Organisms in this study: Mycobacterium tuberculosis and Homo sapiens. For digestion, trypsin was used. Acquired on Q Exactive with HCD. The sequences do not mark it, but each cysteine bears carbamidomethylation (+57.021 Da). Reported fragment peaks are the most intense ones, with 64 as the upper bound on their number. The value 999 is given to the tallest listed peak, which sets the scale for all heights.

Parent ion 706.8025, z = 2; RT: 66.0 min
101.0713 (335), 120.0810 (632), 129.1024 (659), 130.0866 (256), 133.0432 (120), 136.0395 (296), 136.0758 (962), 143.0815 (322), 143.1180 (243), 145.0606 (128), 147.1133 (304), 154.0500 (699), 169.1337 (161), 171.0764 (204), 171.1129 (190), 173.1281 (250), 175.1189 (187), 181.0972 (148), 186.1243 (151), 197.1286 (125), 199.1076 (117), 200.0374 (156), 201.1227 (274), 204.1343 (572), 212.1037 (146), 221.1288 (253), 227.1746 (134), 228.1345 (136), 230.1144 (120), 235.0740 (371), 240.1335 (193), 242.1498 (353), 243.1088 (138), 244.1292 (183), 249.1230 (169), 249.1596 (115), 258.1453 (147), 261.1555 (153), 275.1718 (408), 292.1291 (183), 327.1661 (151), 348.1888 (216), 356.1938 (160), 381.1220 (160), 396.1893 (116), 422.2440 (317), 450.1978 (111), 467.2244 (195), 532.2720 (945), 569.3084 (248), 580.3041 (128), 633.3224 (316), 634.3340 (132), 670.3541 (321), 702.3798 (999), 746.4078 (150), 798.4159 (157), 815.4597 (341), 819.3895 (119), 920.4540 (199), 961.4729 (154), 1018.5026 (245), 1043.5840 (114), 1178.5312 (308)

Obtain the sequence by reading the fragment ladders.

Precursor record: m/z 706.8025 | charge 2+ | neutral mass 1411.590 Da.

y series, read from the C-terminus, beginning at water plus a proton (19.018):
y1 147.1133: +128.0955 = K
y2 204.1343: +57.0210 = G
y3 275.1718: +71.0375 = A
y4 422.2440: +147.0722 = F
y5 569.3084: +147.0644 = F
y6 670.3541: +101.0457 = T
y7 798.4159: +128.0618 = Q
y8 961.4729: +163.0570 = Y
y9 1018.5026: +57.0297 = G
y10 1178.5312: +160.0286 = C(+57.02)
Remaining mass between the last y ion and MH+: 234.07 = a gap that could be M(+15.99) + S

Combined: [gap 234.07]CGYQTFFAGK. These steps give only the mass of each gap.

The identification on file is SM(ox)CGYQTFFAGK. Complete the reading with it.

The gap of 234.07 is SM(ox), calculated 234.067.
The whole peptide comes to 1411.590 Da, against 1411.590 measured.

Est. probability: 99%
Annotated peaks: Imm-Q 101.0713 | Imm-F 120.0810 | y1-H2O 129.1024 | y1-NH3 130.0866 | Imm-C(cam) 133.0432 | Imm-Y 136.0758 | y1 147.1133 | b2-CH4SO 171.0764 | y2-H2O 186.1243 | y2 204.1343 | b2 235.0740 | y3-NH3 258.1453 | y3 275.1718 | y6-NH3++ 327.1661 | internal CGY 381.1220 | internal TFF 396.1893 | y4 422.2440 | internal GYQT 450.1978 | y5 569.3084 | y6 670.3541 | y7 798.4159 | y8 961.4729 | y9 1018.5026 | y10 1178.5312